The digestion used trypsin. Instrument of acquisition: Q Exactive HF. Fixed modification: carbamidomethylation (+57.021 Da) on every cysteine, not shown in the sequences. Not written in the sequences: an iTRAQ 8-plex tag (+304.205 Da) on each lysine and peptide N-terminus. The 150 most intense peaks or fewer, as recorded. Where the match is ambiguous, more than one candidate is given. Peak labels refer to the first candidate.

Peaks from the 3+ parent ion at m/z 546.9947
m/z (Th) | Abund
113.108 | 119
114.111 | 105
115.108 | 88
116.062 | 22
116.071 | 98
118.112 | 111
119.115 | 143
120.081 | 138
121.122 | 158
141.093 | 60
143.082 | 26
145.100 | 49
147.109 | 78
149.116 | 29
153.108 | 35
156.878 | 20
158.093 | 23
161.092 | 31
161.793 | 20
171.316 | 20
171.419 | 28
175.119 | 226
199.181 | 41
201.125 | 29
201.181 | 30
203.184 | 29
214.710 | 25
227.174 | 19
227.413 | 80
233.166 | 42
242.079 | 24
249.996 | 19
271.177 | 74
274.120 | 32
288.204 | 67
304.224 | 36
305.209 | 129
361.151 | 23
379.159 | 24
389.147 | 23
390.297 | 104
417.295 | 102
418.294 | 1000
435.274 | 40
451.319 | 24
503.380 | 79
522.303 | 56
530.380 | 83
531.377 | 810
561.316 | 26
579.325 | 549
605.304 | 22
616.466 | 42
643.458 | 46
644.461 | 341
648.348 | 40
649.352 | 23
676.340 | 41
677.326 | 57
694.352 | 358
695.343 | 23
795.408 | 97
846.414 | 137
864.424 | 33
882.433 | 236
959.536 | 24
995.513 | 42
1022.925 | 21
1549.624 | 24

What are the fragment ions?
113.108,reporter
114.111,reporter
115.108,reporter
118.112,reporter
119.115,reporter
121.122,reporter
158.093,y1-NH3
175.119,y1
199.181,internal-IL-CO
201.125,internal-IS
227.174,internal-IL
271.177,y2-NH3
288.204,y2
390.297,a1
418.294,b1
435.274,y3
503.380,a2
522.303,y4
531.377,b2
561.316,y5-H2O
579.325,y5
616.466,a3
644.461,b3
676.340,y6-H2O
677.326,y6-NH3
694.352,y6
795.408,y7
864.424,y8-H2O
882.433,y8
995.513,y9

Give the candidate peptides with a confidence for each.
LILISTN[Deamidated]GSFIR
Est. probability: 99%

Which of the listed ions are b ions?
b1, b2 and b3.

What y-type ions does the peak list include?
y1, y2, y3, y4, y5, y6, y7, y8 and y9.